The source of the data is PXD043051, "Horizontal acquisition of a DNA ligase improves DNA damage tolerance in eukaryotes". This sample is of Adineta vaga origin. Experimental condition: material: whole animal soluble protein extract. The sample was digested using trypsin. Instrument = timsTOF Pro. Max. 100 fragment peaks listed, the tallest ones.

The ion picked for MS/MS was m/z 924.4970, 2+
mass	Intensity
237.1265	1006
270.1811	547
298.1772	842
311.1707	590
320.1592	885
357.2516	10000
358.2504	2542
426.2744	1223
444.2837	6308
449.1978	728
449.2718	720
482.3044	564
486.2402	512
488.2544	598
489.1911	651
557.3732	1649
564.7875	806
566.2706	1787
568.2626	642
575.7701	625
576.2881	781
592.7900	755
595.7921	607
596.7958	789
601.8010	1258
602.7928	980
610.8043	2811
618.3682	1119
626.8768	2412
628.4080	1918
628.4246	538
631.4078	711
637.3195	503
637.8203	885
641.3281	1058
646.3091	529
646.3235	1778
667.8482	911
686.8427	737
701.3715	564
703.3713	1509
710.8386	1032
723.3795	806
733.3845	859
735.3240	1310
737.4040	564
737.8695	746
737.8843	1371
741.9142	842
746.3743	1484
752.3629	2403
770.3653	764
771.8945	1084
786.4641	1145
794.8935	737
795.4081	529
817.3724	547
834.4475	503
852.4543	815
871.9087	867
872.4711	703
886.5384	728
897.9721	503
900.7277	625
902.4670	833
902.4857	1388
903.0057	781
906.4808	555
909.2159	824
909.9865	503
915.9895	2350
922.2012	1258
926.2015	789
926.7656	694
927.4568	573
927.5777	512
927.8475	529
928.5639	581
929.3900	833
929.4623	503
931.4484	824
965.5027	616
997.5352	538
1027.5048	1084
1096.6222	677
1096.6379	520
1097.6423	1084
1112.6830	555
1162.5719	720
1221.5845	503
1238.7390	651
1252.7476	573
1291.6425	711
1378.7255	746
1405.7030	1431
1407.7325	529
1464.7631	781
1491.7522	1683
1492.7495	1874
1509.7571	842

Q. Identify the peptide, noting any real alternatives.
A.
#1 TYTTERPVNSAAISPLK: almost certain

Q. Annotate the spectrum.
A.
| m/z | ion |
|---|---|
| 357.25 | y3 |
| 444.28 | y4 |
| 610.80 | b11++ |
| 626.88 | y12++ |
| 752.36 | b6 |
| 915.99 | precursor-NH3++ |
| 628.41 | y6 |
| 1492.75 | b14 13C |
| 566.27 | b10-H2O++ |
| 646.32 | b12++ |
| 1491.75 | b14 |
| 557.37 | y5 |
| 746.37 | b14++ |
| 735.32 | b6-NH3 |
| 601.80 | b11-H2O++ |
| 426.27 | y4-H2O |
| 786.46 | y8 |
| 618.37 | y12-NH3++ |
| 237.13 | a2 |
| 298.18 | internal-ISP |
| 741.91 | y14++ |
| 931.45 | b8-NH3 |
| 737.87 | b14-NH3++ |
| 794.89 | b15++ |
| 449.20 | b4-H2O |
| 1291.64 | b12 |
| 311.17 | internal-PVN |
| 1252.75 | y12 |
| 1096.64 | y11 |
| 637.32 | b12-H2O++ |